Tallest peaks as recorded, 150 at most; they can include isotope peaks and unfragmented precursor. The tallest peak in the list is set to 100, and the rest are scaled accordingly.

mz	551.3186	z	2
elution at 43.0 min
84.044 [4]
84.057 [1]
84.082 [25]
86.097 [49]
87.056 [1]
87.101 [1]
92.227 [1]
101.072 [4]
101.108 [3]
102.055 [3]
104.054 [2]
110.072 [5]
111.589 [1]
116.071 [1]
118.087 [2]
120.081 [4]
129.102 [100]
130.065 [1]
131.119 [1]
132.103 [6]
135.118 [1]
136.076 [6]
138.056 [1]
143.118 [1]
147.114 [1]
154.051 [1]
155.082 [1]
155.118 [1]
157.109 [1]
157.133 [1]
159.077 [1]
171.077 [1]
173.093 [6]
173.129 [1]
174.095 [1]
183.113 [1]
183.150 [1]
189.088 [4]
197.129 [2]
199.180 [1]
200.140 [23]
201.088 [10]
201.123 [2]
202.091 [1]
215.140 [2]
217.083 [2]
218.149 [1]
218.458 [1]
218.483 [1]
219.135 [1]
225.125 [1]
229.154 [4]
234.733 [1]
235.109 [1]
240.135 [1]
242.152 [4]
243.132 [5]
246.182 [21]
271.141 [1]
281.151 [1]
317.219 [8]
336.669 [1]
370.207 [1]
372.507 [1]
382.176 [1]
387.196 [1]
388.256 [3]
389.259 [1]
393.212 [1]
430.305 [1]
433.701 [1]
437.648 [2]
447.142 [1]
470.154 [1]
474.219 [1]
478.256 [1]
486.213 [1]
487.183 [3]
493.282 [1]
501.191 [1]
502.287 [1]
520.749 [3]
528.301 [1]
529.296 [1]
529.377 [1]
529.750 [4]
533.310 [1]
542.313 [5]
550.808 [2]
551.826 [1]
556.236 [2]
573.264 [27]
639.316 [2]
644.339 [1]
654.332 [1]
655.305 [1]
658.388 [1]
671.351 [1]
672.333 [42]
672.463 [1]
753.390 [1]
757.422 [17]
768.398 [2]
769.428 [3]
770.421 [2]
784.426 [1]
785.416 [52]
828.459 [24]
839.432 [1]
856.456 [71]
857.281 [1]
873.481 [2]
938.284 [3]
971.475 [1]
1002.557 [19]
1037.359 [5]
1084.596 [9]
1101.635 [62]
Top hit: RETADVIAKV, probability 99%
Formula: C47H84N14O16
Precursor error: +3.3 ppm
Matched intensity: 64%
Backbone bonds with an ion: 6 of 9
Protein: Trafficking protein particle complex subunit 3 (TRAPPC3, O43617)
Position in protein: 72-81
Taxon: Homo sapiens
Measured neutral mass: 1100.623 Da
Residues the ladder does not order: R1-T3, A4-D5
Peaks accounted for: [(84.044, "imm. E-H2O"), (84.082, "imm. K-NH3"), (86.097, "imm. L/I"), (87.101, "imm. L/I isotope"), (101.108, "imm. K"), (102.055, "imm. E"), (118.087, "y1"), (155.082, "int(TA-H2O)"), (173.093, "int(TA)"), (174.095, "int(TA) isotope"), (200.140, "int(AK)"), (229.154, "y2-NH3"), (246.182, "y2"), (317.219, "y3"), (336.669, "b6++"), (387.196, "b3"), (393.212, "b7++"), (430.305, "y4"), (529.377, "y5"), (542.313, "precursor-H2O++"), (556.236, "b5-NH3"), (573.264, "b5"), (644.339, "a6"), (655.305, "b6-NH3"), (672.333, "b6"), (757.422, "a7"), (768.398, "b7-NH3"), (785.416, "b7"), (828.459, "a8"), (839.432, "b8-NH3"), (856.456, "b8"), (1101.635, "precursor")]

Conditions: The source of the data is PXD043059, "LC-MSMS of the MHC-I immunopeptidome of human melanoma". Species of origin: Homo sapiens. Note that the peptides were measured with no protease digestion. The mass spectrometer used for acquisition was orbitrap.